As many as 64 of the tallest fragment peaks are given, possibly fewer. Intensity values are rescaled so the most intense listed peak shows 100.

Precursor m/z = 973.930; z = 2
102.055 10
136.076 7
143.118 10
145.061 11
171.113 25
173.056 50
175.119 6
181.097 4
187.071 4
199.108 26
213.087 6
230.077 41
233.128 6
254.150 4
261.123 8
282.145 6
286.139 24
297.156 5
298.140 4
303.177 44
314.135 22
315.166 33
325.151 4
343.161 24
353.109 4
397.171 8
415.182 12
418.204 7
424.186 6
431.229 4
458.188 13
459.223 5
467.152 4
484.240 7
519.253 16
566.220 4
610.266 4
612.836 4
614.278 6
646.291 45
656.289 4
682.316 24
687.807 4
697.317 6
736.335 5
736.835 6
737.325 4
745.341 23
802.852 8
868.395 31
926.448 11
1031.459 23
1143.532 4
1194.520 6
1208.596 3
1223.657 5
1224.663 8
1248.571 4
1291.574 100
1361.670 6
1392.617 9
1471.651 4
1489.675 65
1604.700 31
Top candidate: (+43.01)-EGIDPTPYYWYTDQR, almost certain
Mods: carbamylation on the N-terminus
Calculated monoisotopic mass: 1945.8483 Da
Intensity explained: 87%
Bond coverage: 14 of 14
Organism: Homo sapiens
Neutral mass: 1945.845 Da
Residues whose order the peaks leave open: none
Matched peaks:
102.055 10 Imm-E
136.076 7 Imm-Y
143.118 10 internal GI-CO
145.061 11 a1
171.113 25 internal GI
173.056 50 b1
175.119 6 y1
181.097 4 internal PT-H2O
187.071 4 none
199.108 26 internal PT
213.087 6 internal DP
230.077 41 b2
233.128 6 internal PY-CO
254.150 4 none
261.123 8 internal PY
282.145 6 none
286.139 24 internal GID
297.156 5 none
298.140 4 none
303.177 44 y2
314.135 22 internal DPT
315.166 33 a3
325.151 4 b3-H2O
343.161 24 b3
353.109 4 none
397.171 8 none
415.182 12 none
418.204 7 y3
424.186 6 internal PYY
431.229 4 none
458.188 13 b4
459.223 5 internal PTPY
467.152 4 none
484.240 7 none
519.253 16 y4
566.220 4 internal WYTD
610.266 4 internal PYYW
612.836 4 none
614.278 6 none
646.291 45 y9^2
656.289 4 b6
682.316 24 y5
687.807 4 y10-H2O^2
697.317 6 none
736.335 5 y11-H2O^2
736.835 6 y11-H2O^2 isotope
737.325 4 none
745.341 23 y11^2
802.852 8 y12^2
868.395 31 y6
926.448 11 none
1031.459 23 y7
1143.532 4 none
1194.520 6 y8
1208.596 3 none
1223.657 5 none
1224.663 8 none
1248.571 4 none
1291.574 100 y9
1361.670 6 none
1392.617 9 y10
1471.651 4 y11-H2O
1489.675 65 y11
1604.700 31 y12

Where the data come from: The sample comes from Homo sapiens. Experimental condition: material: cells; strain: 143B.TK- and its rho0 derivative (mixed); method: SILAC labelling, Q Exactive; silac mix: rho0 cells versus parental 143B.TK- cells. Digestion enzyme: trypsin. The data were collected using HCD fragmentation.